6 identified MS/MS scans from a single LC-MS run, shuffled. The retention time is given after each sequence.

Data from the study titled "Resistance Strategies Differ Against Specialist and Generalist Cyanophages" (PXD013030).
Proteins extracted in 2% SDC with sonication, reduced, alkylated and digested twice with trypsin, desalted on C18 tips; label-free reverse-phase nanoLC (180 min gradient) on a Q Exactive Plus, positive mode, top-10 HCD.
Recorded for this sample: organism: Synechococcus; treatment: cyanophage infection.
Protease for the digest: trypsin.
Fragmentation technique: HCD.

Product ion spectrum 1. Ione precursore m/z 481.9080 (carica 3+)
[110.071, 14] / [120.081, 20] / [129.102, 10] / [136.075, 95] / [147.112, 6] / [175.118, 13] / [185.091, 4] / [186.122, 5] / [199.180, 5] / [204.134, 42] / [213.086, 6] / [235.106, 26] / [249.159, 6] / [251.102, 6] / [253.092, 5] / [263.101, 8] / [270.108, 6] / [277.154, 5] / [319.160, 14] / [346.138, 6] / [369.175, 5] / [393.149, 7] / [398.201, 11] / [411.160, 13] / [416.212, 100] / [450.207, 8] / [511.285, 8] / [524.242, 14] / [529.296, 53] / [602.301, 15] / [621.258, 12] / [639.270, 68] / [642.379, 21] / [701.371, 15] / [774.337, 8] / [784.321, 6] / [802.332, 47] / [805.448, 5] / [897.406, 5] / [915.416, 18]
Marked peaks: 110.071 immonium H; 129.102 y1-H2O; 136.075 immonium Y; 147.112 y1; 185.091 internal-PD-CO; 186.122 y2-H2O; 204.134 y2; 213.086 internal-PD; 249.159 internal-YL-CO; 253.092 b2; 270.108 internal-PDG; 277.154 internal-YL; 319.160 y3; 393.149 b4-H2O; 398.201 y4-H2O; 411.160 b4; 416.212 y4; 511.285 y5-H2O; 524.242 b5; 529.296 y5; 621.258 b6-H2O; 639.270 b6; 642.379 y6; 774.337 a7; 784.321 b7-H2O; 802.332 b7; 805.448 y7; 897.406 b8-H2O; 915.416 b8
Proposed peptide: HN[+0.9840]GTLDYLLPDGK [98%]
RT (min): 159.8

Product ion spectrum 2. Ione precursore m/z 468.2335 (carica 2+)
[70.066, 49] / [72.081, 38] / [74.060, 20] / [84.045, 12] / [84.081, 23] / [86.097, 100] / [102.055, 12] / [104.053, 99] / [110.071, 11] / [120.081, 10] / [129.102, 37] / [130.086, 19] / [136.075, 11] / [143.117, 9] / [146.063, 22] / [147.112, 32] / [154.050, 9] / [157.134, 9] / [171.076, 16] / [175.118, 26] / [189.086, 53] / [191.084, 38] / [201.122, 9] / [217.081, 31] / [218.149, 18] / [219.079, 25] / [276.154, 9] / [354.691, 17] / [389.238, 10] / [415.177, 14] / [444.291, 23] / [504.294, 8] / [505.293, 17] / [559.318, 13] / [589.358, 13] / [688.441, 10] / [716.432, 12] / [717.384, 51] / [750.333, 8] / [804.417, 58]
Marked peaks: 72.081 immonium V; 74.060 immonium T; 86.097 immonium L/I; 104.053 immonium M; 175.118 y1; 189.086 internal-TD-CO; 191.084 a2; 217.081 internal-TD; 219.079 b2; 444.291 y4; 559.318 y5; 717.384 y7; 804.417 y8
Proposed peptide: MSGTDGLVR [99%]
RT (min): 87.2

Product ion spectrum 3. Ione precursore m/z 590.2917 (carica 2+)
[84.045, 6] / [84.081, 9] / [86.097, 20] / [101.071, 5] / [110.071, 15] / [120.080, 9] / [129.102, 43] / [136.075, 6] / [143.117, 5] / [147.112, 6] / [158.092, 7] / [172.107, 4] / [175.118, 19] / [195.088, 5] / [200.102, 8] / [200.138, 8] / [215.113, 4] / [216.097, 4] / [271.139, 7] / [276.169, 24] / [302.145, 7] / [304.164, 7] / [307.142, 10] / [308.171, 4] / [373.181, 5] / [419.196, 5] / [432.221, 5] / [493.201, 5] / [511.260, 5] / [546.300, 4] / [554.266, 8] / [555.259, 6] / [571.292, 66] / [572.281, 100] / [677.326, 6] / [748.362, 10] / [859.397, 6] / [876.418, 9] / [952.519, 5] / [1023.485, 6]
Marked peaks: 84.045 immonium Q-NH3; 84.081 immonium K-NH3; 86.097 immonium L/I; 101.071 immonium Q; 120.080 immonium F; 129.102 a1; 147.112 y1; 271.139 internal-QAA; 276.169 a2; 304.164 b2; 307.142 y2; 432.221 b3; 493.201 y4; 677.326 y6; 748.362 y7; 859.397 y8-NH3; 876.418 y8; 1023.485 y9
Proposed peptide: [+57.0215]-VFQAALADC[+57.0215]K [85%]
RT (min): 110.9

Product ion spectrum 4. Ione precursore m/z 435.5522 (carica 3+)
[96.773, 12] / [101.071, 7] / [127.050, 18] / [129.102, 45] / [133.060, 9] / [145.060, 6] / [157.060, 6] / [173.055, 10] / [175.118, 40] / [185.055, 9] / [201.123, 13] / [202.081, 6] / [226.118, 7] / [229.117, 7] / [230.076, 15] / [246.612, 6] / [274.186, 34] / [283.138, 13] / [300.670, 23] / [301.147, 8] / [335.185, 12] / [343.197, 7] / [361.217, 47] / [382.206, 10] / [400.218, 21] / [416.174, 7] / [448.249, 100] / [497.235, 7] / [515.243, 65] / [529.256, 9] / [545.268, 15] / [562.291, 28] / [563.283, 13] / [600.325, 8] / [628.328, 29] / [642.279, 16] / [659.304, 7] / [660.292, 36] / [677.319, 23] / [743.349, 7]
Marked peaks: 145.060 a2; 173.055 b2; 175.118 y1; 201.123 internal-DL-CO; 202.081 internal-NS; 229.117 internal-DL; 230.076 internal-N[+0.9840]N; 274.186 y2; 283.138 b3-H2O; 301.147 b3; 343.197 internal-DKV; 361.217 y3; 382.206 b4-H2O; 400.218 b4; 448.249 y4; 497.235 b5-H2O; 515.243 b5; 545.268 y5-NH3; 562.291 y5; 628.328 b6; 659.304 y6-H2O; 660.292 y6-NH3; 677.319 y6; 743.349 b7
Proposed peptide: GDKVDLN[+0.9840]NSSVR [90%]; GDKVDLNN[+0.9840]SSVR [5%]
RT (min): 75.8

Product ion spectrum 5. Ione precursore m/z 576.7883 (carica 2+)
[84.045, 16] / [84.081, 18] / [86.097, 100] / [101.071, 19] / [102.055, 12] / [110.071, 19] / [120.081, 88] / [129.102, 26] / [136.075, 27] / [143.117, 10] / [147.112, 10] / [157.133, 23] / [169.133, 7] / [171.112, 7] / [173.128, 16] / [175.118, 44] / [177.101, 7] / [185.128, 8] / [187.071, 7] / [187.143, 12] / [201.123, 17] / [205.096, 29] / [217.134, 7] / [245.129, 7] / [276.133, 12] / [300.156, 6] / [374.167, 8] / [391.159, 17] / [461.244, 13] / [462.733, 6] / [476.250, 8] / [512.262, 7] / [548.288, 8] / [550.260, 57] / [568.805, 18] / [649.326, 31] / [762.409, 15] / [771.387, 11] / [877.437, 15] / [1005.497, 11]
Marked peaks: 86.097 immonium L/I; 120.081 immonium F; 136.075 immonium Y; 175.118 y1; 177.101 a2; 187.071 internal-AD; 205.096 b2; 276.133 b3; 300.156 internal-ADI; 391.159 b4; 550.260 y4; 649.326 y5; 762.409 y6; 877.437 y7; 1005.497 y9
Proposed peptide: FGADIVPYDR [99%]
RT (min): 145.0

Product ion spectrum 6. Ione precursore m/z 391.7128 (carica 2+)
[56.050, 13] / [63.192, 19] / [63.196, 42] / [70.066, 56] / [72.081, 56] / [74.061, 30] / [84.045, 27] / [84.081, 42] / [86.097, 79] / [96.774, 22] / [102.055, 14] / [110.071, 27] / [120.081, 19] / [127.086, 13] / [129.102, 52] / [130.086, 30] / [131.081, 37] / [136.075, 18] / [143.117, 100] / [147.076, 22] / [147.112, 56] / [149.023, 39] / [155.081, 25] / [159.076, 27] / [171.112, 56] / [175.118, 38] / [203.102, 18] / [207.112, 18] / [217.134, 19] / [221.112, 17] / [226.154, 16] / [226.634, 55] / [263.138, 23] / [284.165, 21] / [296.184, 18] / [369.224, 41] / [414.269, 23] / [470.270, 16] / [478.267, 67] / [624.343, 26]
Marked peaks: 70.066 immonium P; 74.061 immonium T; 131.081 a2; 159.076 b2; 175.118 y1; 226.634 y4-H2O²⁺; 284.165 y5²⁺; 369.224 y3; 470.270 y4; 624.343 y6
Proposed peptide: SAGPTPPR [99%]
RT (min): 53.8